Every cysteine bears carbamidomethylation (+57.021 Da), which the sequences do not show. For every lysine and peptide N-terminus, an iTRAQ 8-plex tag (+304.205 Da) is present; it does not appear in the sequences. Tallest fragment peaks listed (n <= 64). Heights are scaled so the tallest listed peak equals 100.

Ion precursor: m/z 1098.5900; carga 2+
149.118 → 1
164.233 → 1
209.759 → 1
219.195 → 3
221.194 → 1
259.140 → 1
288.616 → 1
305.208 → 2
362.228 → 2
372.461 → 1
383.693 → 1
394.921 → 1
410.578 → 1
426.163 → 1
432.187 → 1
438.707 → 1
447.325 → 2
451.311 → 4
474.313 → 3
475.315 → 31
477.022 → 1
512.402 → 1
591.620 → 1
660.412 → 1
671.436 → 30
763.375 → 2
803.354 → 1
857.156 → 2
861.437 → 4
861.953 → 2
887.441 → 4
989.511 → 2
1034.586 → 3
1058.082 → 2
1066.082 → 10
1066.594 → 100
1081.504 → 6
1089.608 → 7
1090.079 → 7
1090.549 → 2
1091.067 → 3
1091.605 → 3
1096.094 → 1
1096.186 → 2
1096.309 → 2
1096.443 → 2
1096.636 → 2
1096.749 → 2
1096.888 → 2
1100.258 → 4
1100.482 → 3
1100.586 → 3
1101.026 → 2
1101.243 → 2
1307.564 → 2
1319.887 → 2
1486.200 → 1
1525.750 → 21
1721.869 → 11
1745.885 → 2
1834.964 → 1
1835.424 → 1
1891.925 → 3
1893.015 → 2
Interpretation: GIPVPPTM[+15.9949]NEM[+15.9949]EIK (prob. 0.90)
Modified residues: oxidation on M8 and oxidation on M11
Formula: C82[13C]14H162N22[15N]2O29S2
Calculated mass: 2195.1791 Da
Error: -6.2 ppm
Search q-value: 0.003
Measured neutral mass: 2195.165 Da
Fragment ions: 362.23 b(1), 447.33 a(2), 451.31 y(1), 475.32 b(2), 671.44 b(4), 763.38 y(10)++, 861.44 y(12)++, 1066.59 precursor-CH4SO++, 1090.08 precursor-NH3++, 1525.75 y(10), 1721.87 y(12), 1745.89 b(13), 1834.96 y(13)

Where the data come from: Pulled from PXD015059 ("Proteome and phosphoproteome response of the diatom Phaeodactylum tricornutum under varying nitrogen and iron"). Source species: Phaeodactylum tricornutum. Conditions of this sample: material: cells. The proteins had been digested by trypsin. For these measurements the instrument was LTQ Orbitrap Velos.